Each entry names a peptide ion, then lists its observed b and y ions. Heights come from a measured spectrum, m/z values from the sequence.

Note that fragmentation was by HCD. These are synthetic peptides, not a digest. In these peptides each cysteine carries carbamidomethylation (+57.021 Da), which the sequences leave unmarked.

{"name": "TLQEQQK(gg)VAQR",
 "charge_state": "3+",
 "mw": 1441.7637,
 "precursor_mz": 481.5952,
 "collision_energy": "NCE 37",
 "peaks": {"175.119": [0.300, "y1"],"215.139": [0.140, "b2"],"303.178": [0.200, "y2"],"343.198": [0.050, "b3"],"374.215": [1.000, "y3"],"472.240": [0.020, "b4"],"473.283": [0.870, "y4"],"600.299": [0.030, "b5"],"715.421": [0.350, "y5"],"843.480": [0.230, "y6"],"971.538": [0.170, "y7"],"1100.581": [0.090, "y8"]}}

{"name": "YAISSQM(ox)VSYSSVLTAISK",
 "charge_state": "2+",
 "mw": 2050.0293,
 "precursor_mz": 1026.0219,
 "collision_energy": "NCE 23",
 "peaks": {"147.113": [0.010, "y1"],"234.145": [0.480, "y2"],"235.108": [0.220, "b2"],"347.229": [0.290, "y3"],"348.192": [0.180, "b3"],"418.266": [0.280, "y4"],"435.224": [0.190, "b4"],"519.314": [0.350, "y5"],"522.256": [0.060, "b5"],"632.398": [0.330, "y6"],"650.314": [0.140, "b6"],"731.466": [0.060, "y7"],"765.398": [0.090, "y14(2+)"],"797.350": [0.220, "b7"],"808.914": [0.130, "y15(2+)"],"818.498": [0.200, "y8"],"852.430": [0.670, "y16(2+)"],"896.418": [0.460, "b8"],"905.530": [0.490, "y9"],"908.972": [0.610, "y17(2+)"],"944.490": [0.060, "y18(2+)"],"983.450": [0.150, "b9"],"1068.594": [0.290, "y10"],"1146.514": [0.100, "b10"],"1155.626": [1.000, "y11"],"1233.546": [0.050, "b11"],"1254.694": [0.390, "y12"],"1401.729": [0.330, "y13"],"1419.646": [0.030, "b13"],"1529.788": [0.150, "y14"],"1532.730": [0.030, "b14"],"1616.820": [0.150, "y15"],"1703.852": [0.110, "y16"],"1704.815": [0.080, "b16"],"1817.899": [0.030, "b17"]}}

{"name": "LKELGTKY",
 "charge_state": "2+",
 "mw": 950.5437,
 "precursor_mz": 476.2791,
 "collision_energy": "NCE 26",
 "peaks": {"182.081": [0.350, "y1"],"242.186": [0.380, "b2"],"310.176": [0.120, "y2"],"371.229": [0.190, "b3"],"385.742": [0.120, "b7(2+)"],"411.224": [0.050, "y3"],"419.737": [0.360, "y7(2+)"],"468.245": [0.210, "y4"],"484.313": [0.070, "b4"],"581.329": [0.230, "y5"],"642.382": [0.110, "b6"],"710.372": [1.000, "y6"],"770.477": [0.170, "b7"],"838.467": [0.170, "y7"]}}

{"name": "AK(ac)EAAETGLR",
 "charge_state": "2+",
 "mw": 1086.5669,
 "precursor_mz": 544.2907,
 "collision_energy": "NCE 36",
 "peaks": {"175.119": [0.090, "y1"],"242.150": [0.390, "b2"],"288.203": [0.010, "y2"],"345.224": [0.040, "y3"],"371.193": [0.150, "b3"],"442.230": [0.020, "b4"],"446.272": [0.190, "y4"],"508.772": [0.020, "y9(2+)"],"575.315": [0.120, "y5"],"646.352": [0.260, "y6"],"717.389": [0.600, "y7"],"846.432": [1.000, "y8"]}}